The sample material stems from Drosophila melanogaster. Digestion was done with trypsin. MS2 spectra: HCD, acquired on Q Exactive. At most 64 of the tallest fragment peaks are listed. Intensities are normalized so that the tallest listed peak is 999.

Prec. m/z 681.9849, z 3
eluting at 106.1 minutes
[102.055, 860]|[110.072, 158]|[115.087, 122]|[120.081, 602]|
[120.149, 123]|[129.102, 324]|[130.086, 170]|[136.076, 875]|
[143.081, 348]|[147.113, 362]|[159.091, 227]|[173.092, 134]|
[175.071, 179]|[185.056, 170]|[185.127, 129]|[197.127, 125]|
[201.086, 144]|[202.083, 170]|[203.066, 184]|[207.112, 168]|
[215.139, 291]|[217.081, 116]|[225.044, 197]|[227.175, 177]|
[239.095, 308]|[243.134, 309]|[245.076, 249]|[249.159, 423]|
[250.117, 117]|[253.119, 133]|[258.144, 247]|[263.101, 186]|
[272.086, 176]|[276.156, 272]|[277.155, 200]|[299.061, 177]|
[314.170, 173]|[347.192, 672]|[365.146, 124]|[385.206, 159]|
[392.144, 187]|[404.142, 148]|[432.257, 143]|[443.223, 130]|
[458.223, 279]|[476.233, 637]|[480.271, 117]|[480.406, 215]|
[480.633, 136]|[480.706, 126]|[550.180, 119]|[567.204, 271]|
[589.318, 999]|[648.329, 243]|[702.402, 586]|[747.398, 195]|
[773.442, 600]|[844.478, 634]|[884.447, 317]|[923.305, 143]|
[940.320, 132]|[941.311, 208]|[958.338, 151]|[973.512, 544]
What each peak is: 147.11 y1 +K, 276.16 y2 +E, 347.19 y3 +A, 476.23 y4 +E, 589.32 y5 +L, 702.40 y6 +L, 773.44 y7 +A, 844.48 y8 +A, 973.51 y9 +E, 203.07 b2 +DS, 404.14 b4 +SN, 567.20 b5 +Y, 958.34 b8 +FDE, 129.10 y1-H2O, 130.09 y1-NH3, 258.14 y2-H2O, 458.22 y4-H2O, 185.06 b2-H2O, 272.09 b3-H2O, 550.18 b5-NH3, 940.32 b8-H2O, 941.31 b8-NH3, 175.07 a2, 115.09 AA-CO internal, 143.08 AA internal, 173.09 EA-CO internal, 185.13 AL internal, 201.09 EA internal, 202.08 SN internal, 215.14 EI-CO internal, 217.08 DE-CO internal, 227.18 LL internal, 243.13 EI internal, 245.08 DE internal, 263.10 FD internal, 314.17 IEA internal, 365.15 SNY internal, 385.21 IEAA internal, 392.14 FDE internal, 102.06 E immonium, 120.08 F immonium, 136.08 Y immonium
Assignment: DSSNYFDEIEAALLEAEK
Est. probability: 99%
Chemical formula: C89H134N20O35; Share of listed intensity explained: 77%; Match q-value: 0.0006; Neutral mass: 2042.933 Da; Order taken from the database: D1-S2, S3-N4, F6-E8